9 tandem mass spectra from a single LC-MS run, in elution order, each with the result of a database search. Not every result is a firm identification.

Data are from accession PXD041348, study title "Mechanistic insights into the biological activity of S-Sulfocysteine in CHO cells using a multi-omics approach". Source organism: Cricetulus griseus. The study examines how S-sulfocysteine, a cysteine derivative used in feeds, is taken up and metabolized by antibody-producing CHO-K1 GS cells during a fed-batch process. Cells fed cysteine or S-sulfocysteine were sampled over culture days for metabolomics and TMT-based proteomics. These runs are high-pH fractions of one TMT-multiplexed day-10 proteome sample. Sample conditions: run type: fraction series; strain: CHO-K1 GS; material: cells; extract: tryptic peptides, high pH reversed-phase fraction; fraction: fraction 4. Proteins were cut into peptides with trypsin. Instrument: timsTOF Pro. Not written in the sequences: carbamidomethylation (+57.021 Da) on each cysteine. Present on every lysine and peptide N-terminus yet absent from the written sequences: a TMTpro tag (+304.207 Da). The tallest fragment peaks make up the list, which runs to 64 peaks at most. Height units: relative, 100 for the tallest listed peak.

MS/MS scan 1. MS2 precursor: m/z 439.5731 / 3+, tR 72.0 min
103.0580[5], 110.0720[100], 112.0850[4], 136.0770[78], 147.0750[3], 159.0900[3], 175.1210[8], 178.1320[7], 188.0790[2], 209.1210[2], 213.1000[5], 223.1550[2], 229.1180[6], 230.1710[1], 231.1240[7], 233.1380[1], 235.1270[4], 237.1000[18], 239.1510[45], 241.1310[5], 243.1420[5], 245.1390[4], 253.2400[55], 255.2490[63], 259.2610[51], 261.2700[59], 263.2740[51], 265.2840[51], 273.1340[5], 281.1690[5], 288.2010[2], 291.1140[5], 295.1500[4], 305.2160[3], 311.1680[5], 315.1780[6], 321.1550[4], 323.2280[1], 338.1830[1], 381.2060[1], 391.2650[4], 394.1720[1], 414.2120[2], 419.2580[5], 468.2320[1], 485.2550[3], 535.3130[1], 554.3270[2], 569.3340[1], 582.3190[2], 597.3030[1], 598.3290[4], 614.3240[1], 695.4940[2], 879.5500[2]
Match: NYHIFYR, 0.65; or other, 0.35
Marked peaks: immonium H 110.0720; immonium Y 136.0770; y1 175.1210; intact tag 305.2160; y2-NH3 321.1550; y2 338.1830; a1 391.2650; int YHI 414.2120; b1 419.2580; y3-NH3 468.2320; y3 485.2550; a2 554.3270; b2 582.3190; y4 598.3290

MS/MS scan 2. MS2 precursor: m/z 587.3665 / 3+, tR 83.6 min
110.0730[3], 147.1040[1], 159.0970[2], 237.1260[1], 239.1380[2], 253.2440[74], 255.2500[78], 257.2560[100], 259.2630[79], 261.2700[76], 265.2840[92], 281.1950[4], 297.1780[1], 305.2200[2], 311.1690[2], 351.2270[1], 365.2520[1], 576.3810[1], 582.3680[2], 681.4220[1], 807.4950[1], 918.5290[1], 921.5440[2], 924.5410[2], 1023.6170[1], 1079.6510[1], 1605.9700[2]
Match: unassigned

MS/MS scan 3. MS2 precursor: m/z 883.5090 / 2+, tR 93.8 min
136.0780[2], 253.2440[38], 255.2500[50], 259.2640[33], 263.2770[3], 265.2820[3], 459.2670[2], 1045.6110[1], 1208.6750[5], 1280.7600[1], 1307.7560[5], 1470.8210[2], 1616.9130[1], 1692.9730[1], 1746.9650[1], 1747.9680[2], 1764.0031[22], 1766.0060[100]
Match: no confident match

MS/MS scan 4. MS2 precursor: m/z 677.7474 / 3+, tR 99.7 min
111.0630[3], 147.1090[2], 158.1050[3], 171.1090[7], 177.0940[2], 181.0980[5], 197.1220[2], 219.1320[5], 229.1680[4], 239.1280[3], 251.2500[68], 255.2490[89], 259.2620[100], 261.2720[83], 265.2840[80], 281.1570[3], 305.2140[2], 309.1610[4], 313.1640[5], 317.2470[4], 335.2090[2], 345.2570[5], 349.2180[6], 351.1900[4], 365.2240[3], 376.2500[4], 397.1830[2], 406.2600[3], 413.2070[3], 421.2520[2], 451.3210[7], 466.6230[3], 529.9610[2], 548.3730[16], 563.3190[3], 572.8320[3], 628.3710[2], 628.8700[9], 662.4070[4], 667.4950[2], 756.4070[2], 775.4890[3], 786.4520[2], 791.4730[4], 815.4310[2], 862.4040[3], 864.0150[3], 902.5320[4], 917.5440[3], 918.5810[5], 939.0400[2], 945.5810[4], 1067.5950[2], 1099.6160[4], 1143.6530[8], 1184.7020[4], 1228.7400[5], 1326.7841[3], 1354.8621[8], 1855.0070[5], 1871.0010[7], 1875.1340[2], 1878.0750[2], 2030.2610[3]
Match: GRDQALPTLLNPK, 0.40; or other, 0.60
Marked peaks: intact tag 305.2140; y1 451.3210; y2 548.3730; b8-H2O++ 563.3190; b9++ 628.8700; y3 662.4070; y4 775.4890; b5-NH3 815.4310; b8 1143.6530

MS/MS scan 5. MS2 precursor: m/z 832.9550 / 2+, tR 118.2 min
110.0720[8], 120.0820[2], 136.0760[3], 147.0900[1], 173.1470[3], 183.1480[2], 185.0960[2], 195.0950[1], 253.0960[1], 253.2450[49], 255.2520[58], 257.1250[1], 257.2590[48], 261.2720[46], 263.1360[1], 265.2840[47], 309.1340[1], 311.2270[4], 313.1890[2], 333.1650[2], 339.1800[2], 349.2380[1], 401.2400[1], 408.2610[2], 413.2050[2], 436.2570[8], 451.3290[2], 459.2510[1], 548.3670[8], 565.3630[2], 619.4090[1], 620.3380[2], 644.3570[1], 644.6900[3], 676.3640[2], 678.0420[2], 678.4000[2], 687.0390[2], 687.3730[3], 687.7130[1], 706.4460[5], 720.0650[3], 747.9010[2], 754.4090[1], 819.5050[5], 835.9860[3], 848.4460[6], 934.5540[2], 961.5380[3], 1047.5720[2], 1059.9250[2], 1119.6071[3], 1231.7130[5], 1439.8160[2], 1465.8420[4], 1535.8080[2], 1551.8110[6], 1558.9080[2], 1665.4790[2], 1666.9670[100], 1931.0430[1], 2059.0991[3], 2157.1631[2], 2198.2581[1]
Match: unassigned

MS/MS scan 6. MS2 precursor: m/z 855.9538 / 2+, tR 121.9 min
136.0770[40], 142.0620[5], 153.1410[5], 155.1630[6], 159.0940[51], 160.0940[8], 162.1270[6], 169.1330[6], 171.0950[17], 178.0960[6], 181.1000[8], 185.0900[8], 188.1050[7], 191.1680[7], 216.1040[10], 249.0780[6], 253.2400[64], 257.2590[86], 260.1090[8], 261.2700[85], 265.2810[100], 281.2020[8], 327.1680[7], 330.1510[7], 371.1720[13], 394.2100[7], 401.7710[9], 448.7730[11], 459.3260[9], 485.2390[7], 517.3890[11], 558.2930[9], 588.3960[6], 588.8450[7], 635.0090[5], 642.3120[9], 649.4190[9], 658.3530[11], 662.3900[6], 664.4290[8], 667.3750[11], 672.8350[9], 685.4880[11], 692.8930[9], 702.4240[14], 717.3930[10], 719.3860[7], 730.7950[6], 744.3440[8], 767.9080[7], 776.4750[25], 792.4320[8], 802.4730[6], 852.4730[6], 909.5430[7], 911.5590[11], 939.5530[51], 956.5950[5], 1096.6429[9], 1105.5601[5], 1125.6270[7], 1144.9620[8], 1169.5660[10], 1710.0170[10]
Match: unassigned

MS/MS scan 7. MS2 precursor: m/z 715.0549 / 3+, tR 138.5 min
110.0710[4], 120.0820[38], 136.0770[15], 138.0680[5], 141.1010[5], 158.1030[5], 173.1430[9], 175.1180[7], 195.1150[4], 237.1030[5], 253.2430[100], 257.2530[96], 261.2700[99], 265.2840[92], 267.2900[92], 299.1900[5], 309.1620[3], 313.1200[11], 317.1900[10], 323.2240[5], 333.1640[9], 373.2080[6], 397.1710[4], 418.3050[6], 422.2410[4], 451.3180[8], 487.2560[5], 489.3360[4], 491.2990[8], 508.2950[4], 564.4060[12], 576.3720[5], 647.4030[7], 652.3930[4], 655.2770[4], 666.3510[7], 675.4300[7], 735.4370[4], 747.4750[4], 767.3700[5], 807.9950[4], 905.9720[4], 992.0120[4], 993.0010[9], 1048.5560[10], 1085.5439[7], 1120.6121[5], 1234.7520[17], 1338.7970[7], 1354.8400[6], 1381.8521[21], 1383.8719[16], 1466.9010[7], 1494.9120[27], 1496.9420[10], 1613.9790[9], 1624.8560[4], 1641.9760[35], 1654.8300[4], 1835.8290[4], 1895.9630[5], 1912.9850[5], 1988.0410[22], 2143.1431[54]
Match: no peptide assigned

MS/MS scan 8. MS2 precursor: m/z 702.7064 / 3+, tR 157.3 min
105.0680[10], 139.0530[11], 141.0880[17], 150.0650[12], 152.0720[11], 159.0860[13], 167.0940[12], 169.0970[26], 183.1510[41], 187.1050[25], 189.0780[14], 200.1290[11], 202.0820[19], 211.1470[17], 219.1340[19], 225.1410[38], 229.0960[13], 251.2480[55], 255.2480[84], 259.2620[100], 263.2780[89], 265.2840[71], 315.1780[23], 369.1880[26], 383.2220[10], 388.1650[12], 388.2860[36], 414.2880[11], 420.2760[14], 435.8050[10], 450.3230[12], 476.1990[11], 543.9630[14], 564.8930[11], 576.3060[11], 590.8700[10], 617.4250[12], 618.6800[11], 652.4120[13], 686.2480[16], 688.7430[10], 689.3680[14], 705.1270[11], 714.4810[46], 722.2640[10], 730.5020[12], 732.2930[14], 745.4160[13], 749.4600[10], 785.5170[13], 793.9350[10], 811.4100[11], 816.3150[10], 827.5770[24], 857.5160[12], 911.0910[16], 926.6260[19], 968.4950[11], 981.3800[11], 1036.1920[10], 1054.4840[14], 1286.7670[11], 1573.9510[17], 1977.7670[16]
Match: no confident match

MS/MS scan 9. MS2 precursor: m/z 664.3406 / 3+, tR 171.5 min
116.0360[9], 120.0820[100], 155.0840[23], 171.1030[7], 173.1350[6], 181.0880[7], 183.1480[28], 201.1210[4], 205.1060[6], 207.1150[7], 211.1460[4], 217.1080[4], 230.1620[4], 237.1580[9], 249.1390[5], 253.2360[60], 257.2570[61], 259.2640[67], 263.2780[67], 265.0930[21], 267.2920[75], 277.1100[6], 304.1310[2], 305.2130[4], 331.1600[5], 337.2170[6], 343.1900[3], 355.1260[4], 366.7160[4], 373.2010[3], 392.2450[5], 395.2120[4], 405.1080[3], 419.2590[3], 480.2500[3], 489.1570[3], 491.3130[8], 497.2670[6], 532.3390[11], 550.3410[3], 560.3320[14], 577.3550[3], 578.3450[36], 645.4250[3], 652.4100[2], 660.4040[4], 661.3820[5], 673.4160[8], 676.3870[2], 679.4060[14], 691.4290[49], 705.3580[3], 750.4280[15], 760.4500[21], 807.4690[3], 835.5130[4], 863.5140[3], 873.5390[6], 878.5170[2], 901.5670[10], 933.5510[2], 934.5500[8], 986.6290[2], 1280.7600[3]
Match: no reliable match